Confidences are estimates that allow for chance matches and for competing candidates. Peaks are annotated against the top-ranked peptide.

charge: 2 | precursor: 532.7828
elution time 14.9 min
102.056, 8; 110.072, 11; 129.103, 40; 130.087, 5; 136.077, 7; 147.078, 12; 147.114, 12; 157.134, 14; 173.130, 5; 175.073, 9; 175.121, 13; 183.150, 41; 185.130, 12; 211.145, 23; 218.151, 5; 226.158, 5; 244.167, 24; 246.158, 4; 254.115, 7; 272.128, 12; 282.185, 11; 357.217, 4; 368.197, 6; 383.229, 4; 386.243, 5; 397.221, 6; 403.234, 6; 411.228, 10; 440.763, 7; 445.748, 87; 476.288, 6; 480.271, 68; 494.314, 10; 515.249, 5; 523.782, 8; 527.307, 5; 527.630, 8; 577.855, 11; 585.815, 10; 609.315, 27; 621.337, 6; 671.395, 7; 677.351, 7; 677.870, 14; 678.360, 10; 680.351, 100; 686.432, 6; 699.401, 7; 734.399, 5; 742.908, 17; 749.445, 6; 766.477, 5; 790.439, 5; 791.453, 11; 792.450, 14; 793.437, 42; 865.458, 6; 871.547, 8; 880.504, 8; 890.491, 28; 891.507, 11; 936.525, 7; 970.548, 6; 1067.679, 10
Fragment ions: 102.056 (imm E), 110.072 (imm H), 147.078 (a2), 157.134 (internal-LA-28), 175.073 (b2), 175.121 (y1), 183.150 (internal-PL-28), 185.130 (internal-LA), 211.145 (internal-PL), 246.158 (y2), 254.115 (b3-18), 272.128 (b3), 282.185 (internal-PLA), 397.221 (y7^2+), 411.228 (internal-PLAE), 445.748 (y8^2+), 480.271 (y4), 523.782 (precursor-18^2+), 609.315 (y5), 680.351 (y6), 793.437 (y7), 890.491 (y8)
Match: SSPLAEPHAR
How sure: near certain
Mods: none; Formula: C45H73N15O15; Precursor mass error: +9.4 ppm; Matched intensity: 60%; Protein's organism: Acididesulfobacillus acetoxydans; Stretches of unproven order: P7-H8

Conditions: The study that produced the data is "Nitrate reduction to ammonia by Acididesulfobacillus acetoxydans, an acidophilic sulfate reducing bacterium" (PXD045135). The sample analysed here came from Acididesulfobacillus acetoxydans. Recorded for this sample: strain: DSM 29876; material: cells; medium: anoxic basal medium with glycerol and yeast extract; time: mid-exponential phase; treatment: sulfate as electron acceptor (20 mM sulfate). Protein cleavage by trypsin. MS/MS on Orbitrap Exploris 480, fragmentation by HCD.